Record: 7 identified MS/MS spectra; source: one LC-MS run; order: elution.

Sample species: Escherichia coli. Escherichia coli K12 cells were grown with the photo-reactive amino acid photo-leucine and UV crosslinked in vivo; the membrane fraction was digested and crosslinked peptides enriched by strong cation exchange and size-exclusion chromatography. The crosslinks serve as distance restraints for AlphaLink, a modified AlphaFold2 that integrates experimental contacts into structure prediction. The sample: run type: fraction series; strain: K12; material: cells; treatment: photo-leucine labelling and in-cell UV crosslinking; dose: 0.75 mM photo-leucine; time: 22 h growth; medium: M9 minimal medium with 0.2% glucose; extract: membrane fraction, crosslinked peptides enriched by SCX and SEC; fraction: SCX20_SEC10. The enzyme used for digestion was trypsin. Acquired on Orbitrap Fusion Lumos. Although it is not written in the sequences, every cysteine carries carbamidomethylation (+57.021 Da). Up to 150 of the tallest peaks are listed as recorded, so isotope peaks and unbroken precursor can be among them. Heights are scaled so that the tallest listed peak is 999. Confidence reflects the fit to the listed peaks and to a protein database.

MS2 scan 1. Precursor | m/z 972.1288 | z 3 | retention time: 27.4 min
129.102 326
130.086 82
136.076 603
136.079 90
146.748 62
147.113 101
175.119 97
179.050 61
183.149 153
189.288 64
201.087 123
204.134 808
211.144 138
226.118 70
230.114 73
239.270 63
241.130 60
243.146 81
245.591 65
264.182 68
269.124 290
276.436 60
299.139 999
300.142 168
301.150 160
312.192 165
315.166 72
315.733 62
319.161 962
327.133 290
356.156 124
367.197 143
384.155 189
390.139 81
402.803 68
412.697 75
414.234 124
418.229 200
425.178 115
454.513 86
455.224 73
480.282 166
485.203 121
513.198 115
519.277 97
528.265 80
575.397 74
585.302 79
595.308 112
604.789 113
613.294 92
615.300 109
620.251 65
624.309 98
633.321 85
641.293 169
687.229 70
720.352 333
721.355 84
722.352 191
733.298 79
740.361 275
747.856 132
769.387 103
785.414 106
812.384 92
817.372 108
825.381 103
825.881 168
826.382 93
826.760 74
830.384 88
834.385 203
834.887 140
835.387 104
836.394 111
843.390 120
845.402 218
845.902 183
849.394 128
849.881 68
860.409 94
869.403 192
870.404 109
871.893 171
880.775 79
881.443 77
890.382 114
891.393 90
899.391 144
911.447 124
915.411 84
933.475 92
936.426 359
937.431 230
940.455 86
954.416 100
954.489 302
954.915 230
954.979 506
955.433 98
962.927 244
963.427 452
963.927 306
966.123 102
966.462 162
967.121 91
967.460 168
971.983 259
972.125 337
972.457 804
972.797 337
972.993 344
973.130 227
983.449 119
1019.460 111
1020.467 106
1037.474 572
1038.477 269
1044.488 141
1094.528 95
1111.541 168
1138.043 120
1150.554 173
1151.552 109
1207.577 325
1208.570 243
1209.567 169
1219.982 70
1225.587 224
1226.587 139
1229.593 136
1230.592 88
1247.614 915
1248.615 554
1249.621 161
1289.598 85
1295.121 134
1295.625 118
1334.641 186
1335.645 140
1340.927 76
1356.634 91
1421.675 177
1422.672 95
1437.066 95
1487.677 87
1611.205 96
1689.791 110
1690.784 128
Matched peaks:
147.113 → y1 +K
204.134 → y2 +G
319.161 → y3 +D
418.229 → y4 +V
519.277 → y5 +T
633.321 → y6 +N
720.352 → y7 +S
849.394 → y8 +E
936.426 → y9 +S
1037.474 → y10 +T
1150.554 → y11 +I
1247.614 → y12 +P
624.309 → y12(2+)
1334.641 → y13 +S
1421.675 → y14 +S
1689.791 → y17 +PGN
845.402 → y17(2+)
327.133 → b2 +YY
384.155 → b3 +G
513.198 → b4 +E
641.293 → b5 +K
740.361 → b6 +V
869.403 → b7 +E
983.449 → b8 +N
1111.541 → b9 +K
1225.587 → b10 +N
613.294 → b10(2+)
834.385 → b15(2+)
129.102 → y1-H2O
130.086 → y1-NH3
301.150 → y3-H2O
1019.460 → y10-H2O
1229.593 → y12-H2O
836.394 → y17-H2O(2+)
722.352 → b6-H2O
1207.577 → b10-H2O
604.789 → b10-NH3(2+)
825.381 → b15-H2O(2+)
1289.598 → b24-H2O(2+)
299.139 → a2
356.156 → a3
485.203 → a4
966.123 → prec-H2O(3+)
972.125 → prec(3+)
183.149 → int PI-CO
211.144 → int PI
243.146 → int NK
269.124 → int NPG
312.192 → int PIT
315.166 → int GEK
414.234 → int GEKV
528.265 → int PITSE
615.300 → int PITSES
136.076 → immonium Y
300.142 → a2+i
721.355 → y7+i
825.881 → b15-H2O(2+)+i
826.382 → b15-H2O(2+)+2i
834.887 → b15(2+)+i
835.387 → b15(2+)+2i
845.902 → y17(2+)+i
870.404 → b7+i
937.431 → y9+i
966.462 → prec-H2O(3+)+i
972.457 → prec(3+)+i
972.797 → prec(3+)+2i
973.130 → prec(3+)+3i
1020.467 → y10-H2O+i
1038.477 → y10+i
1151.552 → y11+i
1208.570 → b10-H2O+i
1209.567 → b10-H2O+2i
1226.587 → b10+i
1230.592 → y12-H2O+i
1248.615 → y12+i
1249.621 → y12+2i
1335.645 → y13+i
1422.672 → y14+i
1690.784 → y17+i
Leading candidate: YYGEKVENKNPGNSSPITSESNTVDGK
Assignment confidence: 0.99
Chemical formula: C123H192N34O48
Monoisotopic mass: 2913.3628 Da
Bonds covered: 23 of 26

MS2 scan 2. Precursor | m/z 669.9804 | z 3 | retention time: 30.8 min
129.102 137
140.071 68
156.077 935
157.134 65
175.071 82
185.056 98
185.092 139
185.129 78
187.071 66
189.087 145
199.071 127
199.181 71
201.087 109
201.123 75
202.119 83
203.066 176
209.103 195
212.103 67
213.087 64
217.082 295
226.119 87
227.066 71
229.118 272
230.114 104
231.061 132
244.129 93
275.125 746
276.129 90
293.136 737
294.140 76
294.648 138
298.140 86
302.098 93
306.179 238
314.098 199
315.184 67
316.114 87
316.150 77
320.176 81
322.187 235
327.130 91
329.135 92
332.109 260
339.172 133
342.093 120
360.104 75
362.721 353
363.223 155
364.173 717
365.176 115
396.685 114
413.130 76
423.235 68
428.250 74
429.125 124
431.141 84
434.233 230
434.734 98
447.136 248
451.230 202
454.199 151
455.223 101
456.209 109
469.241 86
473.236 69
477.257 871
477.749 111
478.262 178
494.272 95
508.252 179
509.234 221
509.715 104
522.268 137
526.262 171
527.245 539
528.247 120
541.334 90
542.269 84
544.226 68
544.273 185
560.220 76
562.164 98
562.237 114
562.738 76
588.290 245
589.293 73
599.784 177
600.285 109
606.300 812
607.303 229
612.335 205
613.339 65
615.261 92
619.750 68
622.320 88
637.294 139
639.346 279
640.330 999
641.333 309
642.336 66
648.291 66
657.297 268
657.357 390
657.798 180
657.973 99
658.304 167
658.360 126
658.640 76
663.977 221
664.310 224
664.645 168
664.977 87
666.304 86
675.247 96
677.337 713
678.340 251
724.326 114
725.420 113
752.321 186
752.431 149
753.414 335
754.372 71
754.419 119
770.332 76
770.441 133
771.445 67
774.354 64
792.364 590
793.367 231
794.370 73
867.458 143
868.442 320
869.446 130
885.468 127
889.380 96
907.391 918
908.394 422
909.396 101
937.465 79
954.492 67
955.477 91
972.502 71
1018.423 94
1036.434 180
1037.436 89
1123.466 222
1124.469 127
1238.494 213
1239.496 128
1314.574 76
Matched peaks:
156.077 → y1 +H
293.136 → y2 +H
364.173 → y3 +A
477.257 → y4 +L
606.300 → y5 +E
677.337 → y6 +A
339.172 → y6(2+)
792.364 → y7 +D
396.685 → y7(2+)
907.391 → y8 +D
454.199 → y8(2+)
1036.434 → y9 +E
1123.466 → y10 +S
562.237 → y10(2+)
1238.494 → y11 +D
619.750 → y11(2+)
230.114 → b2 +QT
473.236 → b4 +DK
544.273 → b5 +A
657.357 → b6 +I
770.441 → b7 +L
885.468 → b8 +D
972.502 → b9 +S
666.304 → b12(2+) +EDD
275.125 → y2-H2O
588.290 → y5-H2O
294.648 → y5-H2O(2+)
774.354 → y7-H2O
889.380 → y8-H2O
1018.423 → y9-H2O
509.715 → y9-H2O(2+)
212.103 → b2-H2O
213.087 → b2-NH3
327.130 → b3-H2O
455.223 → b4-H2O
456.209 → b4-NH3
526.262 → b5-H2O
527.245 → b5-NH3
639.346 → b6-H2O
640.330 → b6-NH3
320.176 → b6-H2O(2+)
752.431 → b7-H2O
753.414 → b7-NH3
867.458 → b8-H2O
868.442 → b8-NH3
434.233 → b8-H2O(2+)
954.492 → b9-H2O
955.477 → b9-NH3
477.749 → b9-H2O(2+)
542.269 → b10-H2O(2+)
599.784 → b11-H2O(2+)
1314.574 → b12-NH3
657.297 → b12-H2O(2+)
202.119 → a2
663.977 → prec-H2O(3+)
157.134 → int AI-CO
175.071 → int DS-CO
185.056 → int DS-H2O
185.129 → int AI
187.071 → int DA
189.087 → int TD-CO
199.071 → int TD-H2O
201.087 → int AE
201.123 → int LD-CO
203.066 → int DS
209.103 → int AH
217.082 → int TD
229.118 → int LD
231.061 → int DD
244.129 → int DK
298.140 → int LDS-H2O
302.098 → int DDA
314.098 → int DSE-H2O
316.114 → int DAE
316.150 → int LDS
322.187 → int LAH
332.109 → int DSE
342.093 → int EDD-H2O
360.104 → int EDD
428.250 → int DKAI
431.141 → int EDDA
447.136 → int DSED
451.230 → int ELAH
276.129 → y2-H2O+i
294.140 → y2+i
365.176 → y3+i
434.734 → b8-H2O(2+)+i
478.262 → y4+i
528.247 → b5-NH3+i
562.738 → y10(2+)+i
589.293 → y5-H2O+i
600.285 → b11-H2O(2+)+i
607.303 → y5+i
641.333 → b6-NH3+i
642.336 → b6-NH3+2i
657.798 → b12-H2O(2+)+i
658.304 → b12-H2O(2+)+2i
664.310 → prec-H2O(3+)+i
664.645 → prec-H2O(3+)+2i
664.977 → prec-H2O(3+)+3i
678.340 → y6+i
754.419 → b7-NH3+i
771.445 → b7+i
793.367 → y7+i
794.370 → y7+2i
869.446 → b8-NH3+i
908.394 → y8+i
909.396 → y8+2i
1037.436 → y9+i
1124.469 → y10+i
1239.496 → y11+i
Leading candidate: QTDKAILDSEDDAELAHH
Assignment confidence: 0.99
Chemical formula: C83H130N24O34
Monoisotopic mass: 2006.9181 Da
Bonds covered: 15 of 17

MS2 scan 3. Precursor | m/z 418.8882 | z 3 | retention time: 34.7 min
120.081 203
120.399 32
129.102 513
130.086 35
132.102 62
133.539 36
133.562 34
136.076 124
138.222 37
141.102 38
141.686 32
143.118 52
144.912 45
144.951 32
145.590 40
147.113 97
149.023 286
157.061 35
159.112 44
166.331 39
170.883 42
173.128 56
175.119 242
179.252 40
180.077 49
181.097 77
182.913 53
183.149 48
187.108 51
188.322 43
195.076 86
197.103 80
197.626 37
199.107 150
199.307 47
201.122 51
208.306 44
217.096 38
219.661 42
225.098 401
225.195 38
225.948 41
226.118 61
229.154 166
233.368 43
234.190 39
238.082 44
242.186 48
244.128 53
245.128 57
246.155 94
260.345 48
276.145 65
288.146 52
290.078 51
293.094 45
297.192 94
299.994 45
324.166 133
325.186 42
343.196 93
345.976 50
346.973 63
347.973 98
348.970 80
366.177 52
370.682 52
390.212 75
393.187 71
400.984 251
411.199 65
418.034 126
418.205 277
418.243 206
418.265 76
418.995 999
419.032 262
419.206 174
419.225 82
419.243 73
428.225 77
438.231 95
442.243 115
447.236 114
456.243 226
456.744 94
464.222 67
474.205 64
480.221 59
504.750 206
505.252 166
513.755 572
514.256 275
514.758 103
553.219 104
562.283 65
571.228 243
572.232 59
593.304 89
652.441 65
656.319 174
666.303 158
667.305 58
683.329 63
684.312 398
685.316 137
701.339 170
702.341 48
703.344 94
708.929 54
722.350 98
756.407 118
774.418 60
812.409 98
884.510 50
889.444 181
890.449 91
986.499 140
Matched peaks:
132.102 → y1 +L
229.154 → y2 +P
225.098 → b2 +HS
324.166 → b3 +V
411.199 → b4 +S
571.228 → b5 +C
684.312 → b6 +L
812.409 → b7 +K
456.243 → b8(2+) +V
513.755 → b9(2+) +D
562.283 → b10(2+) +P
393.187 → b4-H2O
553.219 → b5-H2O
666.303 → b6-H2O
447.236 → b8-H2O(2+)
504.750 → b9-H2O(2+)
197.103 → a2
656.319 → a6
343.196 → int KVD
456.744 → b8(2+)+i
505.252 → b9-H2O(2+)+i
514.256 → b9(2+)+i
514.758 → b9(2+)+2i
572.232 → b5+i
667.305 → b6-H2O+i
685.316 → b6+i
Leading candidate: HSVSCLKVDPL
Assignment confidence: 0.99
Chemical formula: C54H91N15O17S
Monoisotopic mass: 1253.6438 Da
Bonds covered: 9 of 10

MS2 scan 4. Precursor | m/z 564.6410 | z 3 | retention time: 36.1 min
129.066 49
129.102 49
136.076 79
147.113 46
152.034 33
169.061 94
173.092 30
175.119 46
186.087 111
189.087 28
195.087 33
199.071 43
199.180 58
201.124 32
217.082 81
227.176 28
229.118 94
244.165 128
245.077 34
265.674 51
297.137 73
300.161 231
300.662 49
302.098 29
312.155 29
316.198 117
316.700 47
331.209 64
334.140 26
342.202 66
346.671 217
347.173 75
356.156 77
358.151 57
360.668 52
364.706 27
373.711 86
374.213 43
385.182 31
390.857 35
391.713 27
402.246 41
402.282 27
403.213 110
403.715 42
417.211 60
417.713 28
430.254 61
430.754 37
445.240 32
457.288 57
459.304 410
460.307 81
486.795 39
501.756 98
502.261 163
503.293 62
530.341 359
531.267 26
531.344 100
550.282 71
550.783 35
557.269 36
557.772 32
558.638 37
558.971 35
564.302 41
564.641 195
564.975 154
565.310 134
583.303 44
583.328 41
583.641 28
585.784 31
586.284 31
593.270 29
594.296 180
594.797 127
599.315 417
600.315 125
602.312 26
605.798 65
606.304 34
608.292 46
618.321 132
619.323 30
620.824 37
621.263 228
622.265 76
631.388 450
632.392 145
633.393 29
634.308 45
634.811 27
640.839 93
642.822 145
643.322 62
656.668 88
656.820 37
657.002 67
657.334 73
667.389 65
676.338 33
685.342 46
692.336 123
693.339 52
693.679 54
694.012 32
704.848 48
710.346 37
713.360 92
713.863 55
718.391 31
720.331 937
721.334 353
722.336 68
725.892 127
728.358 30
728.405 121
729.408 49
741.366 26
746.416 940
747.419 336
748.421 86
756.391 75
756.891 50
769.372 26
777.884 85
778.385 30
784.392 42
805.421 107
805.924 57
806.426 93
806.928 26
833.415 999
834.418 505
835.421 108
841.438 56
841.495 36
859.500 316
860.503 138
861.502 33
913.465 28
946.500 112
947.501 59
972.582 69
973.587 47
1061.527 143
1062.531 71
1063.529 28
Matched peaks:
147.113 → y1 +K
402.282 → y3 +VR
459.304 → y4 +G
530.341 → y5 +A
265.674 → y5(2+)
631.388 → y6 +T
316.198 → y6(2+)
746.416 → y7 +D
373.711 → y7(2+)
859.500 → y8 +I
430.254 → y8(2+)
972.582 → y9 +L
486.795 → y9(2+)
621.263 → b5
720.331 → b6 +V
360.668 → b6(2+)
833.415 → b7 +L
417.211 → b7(2+)
946.500 → b8 +I
1061.527 → b9 +D
531.267 → b9(2+)
129.102 → y1-H2O
728.405 → y7-H2O
364.706 → y7-H2O(2+)
841.495 → y8-H2O
593.270 → a5
692.336 → a6
805.421 → a7
558.638 → prec-H2O(3+)
564.641 → prec(3+)
129.066 → int AG
173.092 → int TA
189.087 → int DT-CO
199.071 → int DT-H2O
199.180 → int LI-CO
201.124 → int ID-CO
217.082 → int DT
227.176 → int LI
229.118 → int ID
342.202 → int LID
136.076 → immonium Y
316.700 → y6(2+)+i
374.213 → y7(2+)+i
417.713 → b7(2+)+i
430.754 → y8(2+)+i
460.307 → y4+i
531.344 → y5+i
558.971 → prec-H2O(3+)+i
564.975 → prec(3+)+i
565.310 → prec(3+)+2i
622.265 → b5+i
632.392 → y6+i
633.393 → y6+2i
693.339 → a6+i
721.334 → b6+i
722.336 → b6+2i
729.408 → y7-H2O+i
747.419 → y7+i
748.421 → y7+2i
806.426 → a7+i
834.418 → b7+i
835.421 → b7+2i
860.503 → y8+i
861.502 → y8+2i
947.501 → b8+i
973.587 → y9+i
1062.531 → b9+i
1063.529 → b9+2i
Leading candidate: DGREYVLIDTAGVRK
Assignment confidence: 0.99
Chemical formula: C73H122N22O24
Monoisotopic mass: 1690.9002 Da
Bonds covered: 9 of 14

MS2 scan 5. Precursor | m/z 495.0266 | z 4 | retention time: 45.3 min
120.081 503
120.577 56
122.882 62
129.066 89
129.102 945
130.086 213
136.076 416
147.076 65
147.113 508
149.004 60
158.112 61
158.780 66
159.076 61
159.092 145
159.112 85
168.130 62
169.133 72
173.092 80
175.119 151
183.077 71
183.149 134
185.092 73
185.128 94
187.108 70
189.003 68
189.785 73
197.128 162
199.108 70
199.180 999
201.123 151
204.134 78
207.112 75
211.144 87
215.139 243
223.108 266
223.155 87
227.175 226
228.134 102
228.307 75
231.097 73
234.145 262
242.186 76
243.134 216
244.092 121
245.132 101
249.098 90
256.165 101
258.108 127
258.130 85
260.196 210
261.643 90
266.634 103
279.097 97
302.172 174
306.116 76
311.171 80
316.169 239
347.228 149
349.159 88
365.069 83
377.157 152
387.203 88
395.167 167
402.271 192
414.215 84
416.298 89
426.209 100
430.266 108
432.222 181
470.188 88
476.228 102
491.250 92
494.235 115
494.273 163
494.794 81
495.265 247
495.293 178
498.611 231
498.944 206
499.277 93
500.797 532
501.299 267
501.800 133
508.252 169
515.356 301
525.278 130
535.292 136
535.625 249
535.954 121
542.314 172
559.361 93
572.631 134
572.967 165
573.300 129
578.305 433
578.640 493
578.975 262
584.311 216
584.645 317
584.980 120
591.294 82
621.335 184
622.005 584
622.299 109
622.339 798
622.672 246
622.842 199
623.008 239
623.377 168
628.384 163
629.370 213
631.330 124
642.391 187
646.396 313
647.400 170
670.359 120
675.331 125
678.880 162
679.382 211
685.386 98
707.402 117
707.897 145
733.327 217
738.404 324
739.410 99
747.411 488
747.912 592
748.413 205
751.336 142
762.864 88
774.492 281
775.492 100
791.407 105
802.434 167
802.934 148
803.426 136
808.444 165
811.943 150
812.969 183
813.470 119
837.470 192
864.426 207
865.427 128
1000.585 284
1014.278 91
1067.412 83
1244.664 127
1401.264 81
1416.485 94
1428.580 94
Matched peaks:
147.113 → y1 +K
260.196 → y2 +L
402.271 → y4 +AA
515.356 → y5 +L
646.396 → y6 +M
774.492 → y7 +K
1000.585 → y9 +PE
500.797 → y9(2+)
622.339 → y11(2+) +NE
678.880 → y12(2+) +I
747.411 → y13(2+) +H
498.611 → y13(3+)
584.311 → y15(3+) +EQ
622.005 → y16(3+) +I
227.175 → b2 +II
621.335 → b5 +EQH
311.171 → b5(2+)
129.102 → y1-H2O
130.086 → y1-NH3
242.186 → y2-H2O
629.370 → y6-NH3
738.404 → y13-H2O(2+)
802.434 → y14-H2O(2+)
199.180 → a2
256.165 → int LAA
316.169 → int MLA
377.157 → int EQH-H2O
387.203 → int MLAA
395.167 → int EQH
470.188 → int NEPE
494.235 → int HINE
508.252 → int IEQH
670.359 → int PEKMLA
498.944 → y13(3+)+i
499.277 → y13(3+)+2i
501.299 → y9(2+)+i
501.800 → y9(2+)+2i
584.645 → y15(3+)+i
584.980 → y15(3+)+2i
622.842 → y11(2+)+i
647.400 → y6+i
679.382 → y12(2+)+i
747.912 → y13(2+)+i
748.413 → y13(2+)+2i
775.492 → y7+i
802.934 → y14-H2O(2+)+i
Leading candidate: IIEQHINEPEKMLAALK
Assignment confidence: 0.99
Chemical formula: C88H149N23O26S
Monoisotopic mass: 1976.0765 Da
Bonds covered: 12 of 16

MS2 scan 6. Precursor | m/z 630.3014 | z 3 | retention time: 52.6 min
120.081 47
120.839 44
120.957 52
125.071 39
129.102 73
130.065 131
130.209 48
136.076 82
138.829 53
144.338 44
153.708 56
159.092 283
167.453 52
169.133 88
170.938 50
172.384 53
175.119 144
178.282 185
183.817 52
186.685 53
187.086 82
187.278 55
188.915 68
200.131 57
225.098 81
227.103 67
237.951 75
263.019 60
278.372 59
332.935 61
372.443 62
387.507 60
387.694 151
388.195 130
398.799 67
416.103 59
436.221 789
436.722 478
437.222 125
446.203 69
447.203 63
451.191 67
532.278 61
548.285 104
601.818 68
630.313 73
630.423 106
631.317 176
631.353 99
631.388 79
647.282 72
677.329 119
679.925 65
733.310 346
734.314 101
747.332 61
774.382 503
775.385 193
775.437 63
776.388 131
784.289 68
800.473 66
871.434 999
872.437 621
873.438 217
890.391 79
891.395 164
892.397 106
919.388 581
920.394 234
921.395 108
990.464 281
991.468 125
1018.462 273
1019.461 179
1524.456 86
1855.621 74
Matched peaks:
175.119 → y1 +R
548.285 → y4 +MIE
677.329 → y5 +E
774.382 → y6 +P
387.694 → y6(2+)
871.434 → y7 +P
436.221 → y7(2+)
733.310 → b7
919.388 → b8 +W
1018.462 → b9 +V
451.191 → b8-H2O(2+)
891.395 → a8
990.464 → a9
227.103 → int PE
159.092 → immonium W
388.195 → y6(2+)+i
436.722 → y7(2+)+i
437.222 → y7(2+)+2i
734.314 → b7+i
775.385 → y6+i
776.388 → y6+2i
872.437 → y7+i
873.438 → y7+2i
892.397 → a8+i
920.394 → b8+i
921.395 → b8+2i
991.468 → a9+i
1019.461 → b9+i
Leading candidate: DTRGDTSWVPPEMIER
Assignment confidence: 0.90
Chemical formula: C80H125N23O28S
Monoisotopic mass: 1887.8785 Da
Bonds covered: 7 of 15

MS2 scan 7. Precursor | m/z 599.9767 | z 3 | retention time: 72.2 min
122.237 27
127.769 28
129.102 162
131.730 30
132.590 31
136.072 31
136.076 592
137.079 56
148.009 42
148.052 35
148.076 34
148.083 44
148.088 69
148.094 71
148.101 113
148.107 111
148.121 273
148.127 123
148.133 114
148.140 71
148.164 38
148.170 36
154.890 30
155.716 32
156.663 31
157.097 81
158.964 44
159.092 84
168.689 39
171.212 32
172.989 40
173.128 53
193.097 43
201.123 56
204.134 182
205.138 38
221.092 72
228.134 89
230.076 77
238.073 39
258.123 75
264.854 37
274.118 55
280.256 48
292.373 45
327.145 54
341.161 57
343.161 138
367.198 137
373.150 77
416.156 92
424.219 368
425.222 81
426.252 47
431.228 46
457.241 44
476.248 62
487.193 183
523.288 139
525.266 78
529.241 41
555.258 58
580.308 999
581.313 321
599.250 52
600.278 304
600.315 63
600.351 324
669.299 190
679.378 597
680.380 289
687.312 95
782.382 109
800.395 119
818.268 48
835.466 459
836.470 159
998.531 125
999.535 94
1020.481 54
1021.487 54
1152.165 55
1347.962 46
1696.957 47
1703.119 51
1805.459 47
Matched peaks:
204.134 → y2 +GK
367.198 → y3 +Y
424.219 → y4 +G
523.288 → y5 +V
580.308 → y6 +G
679.378 → y7 +V
835.466 → y9 +GV
998.531 → y10 +Y
228.134 → b2 +IN
343.161 → b3 +D
529.241 → b4 +W
687.312 → b6 +AS
800.395 → b7 +I
1020.481 → b9 +YG
129.102 → y1-H2O
669.299 → b6-H2O
782.382 → b7-H2O
157.097 → int GV
173.128 → int SI-CO
193.097 → int YG-CO
201.123 → int SI
221.092 → int YG
230.076 → int ND
258.123 → int WA
373.150 → int DWA
416.156 → int NDW
487.193 → int NDWA
136.076 → immonium Y
159.092 → immonium W
137.079 → immonium Y+i
205.138 → y2+i
425.222 → y4+i
581.313 → y6+i
680.380 → y7+i
836.470 → y9+i
999.535 → y10+i
1021.487 → b9+i
Leading candidate: INDWASIYGVVGVGYGK
Assignment confidence: 0.99
Chemical formula: C84H124N20O24
Monoisotopic mass: 1796.9097 Da
Bonds covered: 13 of 16